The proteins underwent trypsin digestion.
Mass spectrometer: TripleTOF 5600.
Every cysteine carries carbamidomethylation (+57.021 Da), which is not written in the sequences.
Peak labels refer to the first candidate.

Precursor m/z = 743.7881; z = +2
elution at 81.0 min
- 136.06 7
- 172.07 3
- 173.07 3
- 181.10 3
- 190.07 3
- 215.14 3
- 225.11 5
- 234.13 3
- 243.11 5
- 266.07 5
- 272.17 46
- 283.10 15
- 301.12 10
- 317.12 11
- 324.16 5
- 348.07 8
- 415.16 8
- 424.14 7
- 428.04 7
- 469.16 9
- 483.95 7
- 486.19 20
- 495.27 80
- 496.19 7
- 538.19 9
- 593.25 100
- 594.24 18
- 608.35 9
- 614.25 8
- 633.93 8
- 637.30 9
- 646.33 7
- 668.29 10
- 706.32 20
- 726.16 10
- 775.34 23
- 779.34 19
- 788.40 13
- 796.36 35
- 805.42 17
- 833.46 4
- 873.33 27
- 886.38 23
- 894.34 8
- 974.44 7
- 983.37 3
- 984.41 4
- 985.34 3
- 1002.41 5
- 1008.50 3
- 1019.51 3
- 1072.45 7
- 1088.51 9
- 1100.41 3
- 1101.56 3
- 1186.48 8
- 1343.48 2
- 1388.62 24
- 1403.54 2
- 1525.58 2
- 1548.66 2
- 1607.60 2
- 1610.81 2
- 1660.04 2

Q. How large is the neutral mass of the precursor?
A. 1485.562 Da, the result of (m/z minus 1.00728) times 2.

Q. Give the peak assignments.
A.
y2 +PR	272.17
y4 +GS[+79.9663]	496.19
y5 +P	593.25
y6 +L	706.32
y7 +S[+79.9663]	873.33
y10 +NAQ	1186.48
b3 +DGQ	301.12
b4 +N	415.16
b5 +A	486.19
b6 +Q	614.25
b8 +S[+79.9663]L	894.34
y5-H3PO4	495.27
y6-H3PO4	608.35
y7-H3PO4	775.34
y8-H2O	983.37
y9-H3PO4	974.44
y10-H3PO4	1088.51
y12-H3PO4²⁺	637.30
b3-H2O	283.10
b8-H3PO4	796.36
internal-QN	243.11

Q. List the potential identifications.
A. DGQNAQS[+79.9663]LPGS[+79.9663]PR (very high, 99%)

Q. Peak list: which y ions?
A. y2, y4, y5, y6, y7 and y10.